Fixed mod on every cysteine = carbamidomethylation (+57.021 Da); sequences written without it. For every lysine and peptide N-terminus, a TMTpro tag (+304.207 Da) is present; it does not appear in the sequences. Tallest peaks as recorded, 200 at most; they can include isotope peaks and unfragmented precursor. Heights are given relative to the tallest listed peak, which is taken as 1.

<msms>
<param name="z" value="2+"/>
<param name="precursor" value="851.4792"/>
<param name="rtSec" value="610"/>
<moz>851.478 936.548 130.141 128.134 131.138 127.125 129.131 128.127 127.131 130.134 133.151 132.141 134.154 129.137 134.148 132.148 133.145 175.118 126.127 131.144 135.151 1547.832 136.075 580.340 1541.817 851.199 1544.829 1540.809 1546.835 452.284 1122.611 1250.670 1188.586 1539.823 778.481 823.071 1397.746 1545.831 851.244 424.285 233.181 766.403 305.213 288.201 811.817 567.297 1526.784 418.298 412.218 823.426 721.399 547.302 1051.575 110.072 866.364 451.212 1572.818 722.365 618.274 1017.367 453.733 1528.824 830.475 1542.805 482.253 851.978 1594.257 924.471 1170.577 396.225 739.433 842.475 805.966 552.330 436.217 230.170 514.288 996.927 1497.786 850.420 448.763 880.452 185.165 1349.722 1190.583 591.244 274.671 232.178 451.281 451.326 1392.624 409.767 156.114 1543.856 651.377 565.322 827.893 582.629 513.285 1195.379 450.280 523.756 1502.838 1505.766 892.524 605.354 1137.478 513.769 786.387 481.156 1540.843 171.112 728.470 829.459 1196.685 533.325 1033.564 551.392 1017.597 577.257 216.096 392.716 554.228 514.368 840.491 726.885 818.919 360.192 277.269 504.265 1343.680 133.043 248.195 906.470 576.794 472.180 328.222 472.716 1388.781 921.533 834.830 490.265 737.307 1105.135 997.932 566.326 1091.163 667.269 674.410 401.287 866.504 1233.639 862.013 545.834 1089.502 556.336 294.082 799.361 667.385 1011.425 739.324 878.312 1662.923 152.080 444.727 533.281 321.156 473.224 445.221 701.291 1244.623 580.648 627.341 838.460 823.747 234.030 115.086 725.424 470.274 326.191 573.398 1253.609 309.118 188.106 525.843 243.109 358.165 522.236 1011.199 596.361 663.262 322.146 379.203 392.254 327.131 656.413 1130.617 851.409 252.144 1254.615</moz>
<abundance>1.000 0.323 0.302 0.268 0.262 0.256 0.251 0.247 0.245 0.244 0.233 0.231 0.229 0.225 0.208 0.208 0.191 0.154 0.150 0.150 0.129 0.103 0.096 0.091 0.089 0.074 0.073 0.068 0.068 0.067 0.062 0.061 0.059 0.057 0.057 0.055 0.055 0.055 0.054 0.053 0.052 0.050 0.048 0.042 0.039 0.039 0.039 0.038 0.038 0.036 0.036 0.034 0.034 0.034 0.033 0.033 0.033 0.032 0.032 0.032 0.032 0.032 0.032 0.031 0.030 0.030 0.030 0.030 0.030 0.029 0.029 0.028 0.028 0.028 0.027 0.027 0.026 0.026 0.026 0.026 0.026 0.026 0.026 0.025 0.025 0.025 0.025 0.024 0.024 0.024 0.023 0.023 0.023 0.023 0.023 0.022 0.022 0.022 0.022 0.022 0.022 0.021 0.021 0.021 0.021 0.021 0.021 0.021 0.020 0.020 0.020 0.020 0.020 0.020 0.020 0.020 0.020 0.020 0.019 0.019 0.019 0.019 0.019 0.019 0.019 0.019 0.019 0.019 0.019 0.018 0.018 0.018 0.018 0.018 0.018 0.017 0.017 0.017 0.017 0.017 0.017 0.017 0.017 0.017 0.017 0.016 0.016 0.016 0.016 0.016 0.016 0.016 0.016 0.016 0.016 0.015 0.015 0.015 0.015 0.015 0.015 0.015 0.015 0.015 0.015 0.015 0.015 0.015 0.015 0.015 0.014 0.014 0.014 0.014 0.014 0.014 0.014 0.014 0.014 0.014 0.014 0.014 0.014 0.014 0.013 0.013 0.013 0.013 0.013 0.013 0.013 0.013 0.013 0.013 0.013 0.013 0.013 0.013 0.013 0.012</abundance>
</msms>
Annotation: 175.118 y1 +R, 288.201 y2 +I, 401.287 y3 +I, 514.368 y4 +L, 778.481 y6 +YT, 936.548 y8 +GT, 1051.575 y9 +D, 1122.611 y10 +A, 1250.670 y11 +Q, 452.284 b1 +F, 580.340 b2 +Q, 651.377 b3 +A, 766.403 b4 +D, 823.426 b5 +G, 924.471 b6 +T, 1188.586 b8 +YT, 1033.564 y9-H2O, 1233.639 y11-NH3, 1170.577 b8-H2O, 424.285 a1, 842.475 parent-H2O^2, 851.478 parent^2, 328.222 internal TLI, 136.075 immonium Y, 305.213 whole tag, 126.127 reporter, 127.125 reporter, 127.131 reporter, 128.127 reporter, 128.134 reporter, 129.131 reporter, 129.137 reporter, 130.134 reporter, 130.141 reporter, 131.138 reporter, 131.144 reporter, 132.141 reporter, 132.148 reporter, 133.145 reporter, 133.151 reporter, 134.148 reporter, 134.154 reporter, 135.151 reporter, 851.978 parent^2 isotope
Hits:
* FQADGTYTLIIR (99%)
Chemical formula: C72[13C]7H125N17[15N]2O22; Calculated mass: 1700.9422 Da; Precursor error: +1.0 ppm; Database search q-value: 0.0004; Source protein: 26S proteasome non-ATPase regulatory subunit 3 (PSMD3, O43242); Species: Homo sapiens; Neutral mass: 1700.944 Da; Residues whose order the peaks leave open: Y7-T8

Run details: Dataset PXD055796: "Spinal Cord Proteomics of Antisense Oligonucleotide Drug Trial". Taxon: Homo sapiens. Sample conditions: run type: fraction series; material: spinal cord tissue; extract: high-pH reversed-phase peptide fraction; fraction: 05. Digestion protease: trypsin. Instrument and fragmentation method: Orbitrap Astral, HCD.